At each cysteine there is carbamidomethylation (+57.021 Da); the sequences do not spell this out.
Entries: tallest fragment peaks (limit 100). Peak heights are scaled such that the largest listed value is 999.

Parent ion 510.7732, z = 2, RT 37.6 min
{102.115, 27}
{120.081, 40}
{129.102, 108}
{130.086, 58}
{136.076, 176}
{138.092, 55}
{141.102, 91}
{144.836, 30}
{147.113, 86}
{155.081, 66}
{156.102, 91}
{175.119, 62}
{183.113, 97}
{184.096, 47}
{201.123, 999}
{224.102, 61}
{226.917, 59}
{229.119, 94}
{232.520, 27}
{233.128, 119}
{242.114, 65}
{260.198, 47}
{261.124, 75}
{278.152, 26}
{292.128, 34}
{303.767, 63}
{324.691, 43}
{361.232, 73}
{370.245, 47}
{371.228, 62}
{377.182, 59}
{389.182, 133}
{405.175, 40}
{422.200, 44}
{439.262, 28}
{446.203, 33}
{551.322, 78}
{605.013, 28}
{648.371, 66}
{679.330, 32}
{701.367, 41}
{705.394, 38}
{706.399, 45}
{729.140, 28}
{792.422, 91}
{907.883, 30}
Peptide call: DLSGPYQIK - 0.99
Modified residues: none
Precursor mass error: +3.0 ppm
Share of listed intensity explained: 70%
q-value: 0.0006
Residues the ladder does not order: D1-L2, Y6-Q7
Fragment annotation:
147.113  y1
260.198  y2
551.322  y4
648.371  y5
324.691  y5²⁺
705.394  y6
792.422  y7
229.119  b2
129.102  y1-H2O
130.086  y1-NH3
370.245  y3-H2O
371.228  y3-NH3
201.123  a2
155.081  internal GP
224.102  internal SGP-H2O
233.128  internal PY-CO
242.114  internal SGP
261.124  internal PY
292.128  internal YQ
389.182  internal PYQ
405.175  internal SGPY
446.203  internal GPYQ
136.076  immonium Y

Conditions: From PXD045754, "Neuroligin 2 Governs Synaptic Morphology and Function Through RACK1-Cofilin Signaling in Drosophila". Taxonomy: Drosophila melanogaster. Experimental condition: extract: affinity pull-down. Digestion protease: trypsin. Data were collected with HCD fragmentation on Q Exactive.